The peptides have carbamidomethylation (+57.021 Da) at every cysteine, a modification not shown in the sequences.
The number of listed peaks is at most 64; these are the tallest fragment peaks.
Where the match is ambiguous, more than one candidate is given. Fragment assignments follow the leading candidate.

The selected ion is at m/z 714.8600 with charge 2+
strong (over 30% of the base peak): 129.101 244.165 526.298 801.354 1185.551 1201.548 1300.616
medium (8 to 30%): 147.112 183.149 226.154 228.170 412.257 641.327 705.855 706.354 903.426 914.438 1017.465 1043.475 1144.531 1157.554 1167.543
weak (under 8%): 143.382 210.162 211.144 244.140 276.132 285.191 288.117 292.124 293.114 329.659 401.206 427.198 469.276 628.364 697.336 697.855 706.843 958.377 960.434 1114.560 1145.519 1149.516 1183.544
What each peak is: {"y1 +K": 147.112, "y2 +P": 244.165, "y4 +PA": 412.257, "y5 +G": 469.276, "y6 +G": 526.298, "y7 +N[+0.9840]": 641.327, "y8 +C": 801.354, "y9 +I": 914.438, "y10 +E": 1043.475, "y11 +T": 1144.531, "y12 +G": 1201.548, "y13 +V": 1300.616, "b2 +KV": 228.170, "b3 +G": 285.191, "b6 +TEI": 628.364, "b8 +CN[+0.9840]": 903.426, "b9 +G": 960.434, "b10 +G": 1017.465, "b12 +PA": 1185.551, "y1-H2O": 129.101, "y2-H2O": 226.154, "y12-H2O": 1183.544, "b2-H2O": 210.162, "b2-NH3": 211.144, "b12-H2O": 1167.543, "a12": 1157.554, "parent-H2O++": 705.855, "internal-GTE": 288.117, "parent-H2O++ 13C": 706.354}
Likeliest peptide: KVGTEICN[+0.9840]GGPAPK (firm, 99%)
Chemical formula: C60H101N17O21S
Mass error: -1.7 ppm
Explained intensity: 89%
Measured neutral mass: 1427.705 Da

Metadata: This sample is of Homo sapiens origin. Protease: trypsin. Tandem mass spectra were obtained on Orbitrap Fusion Lumos.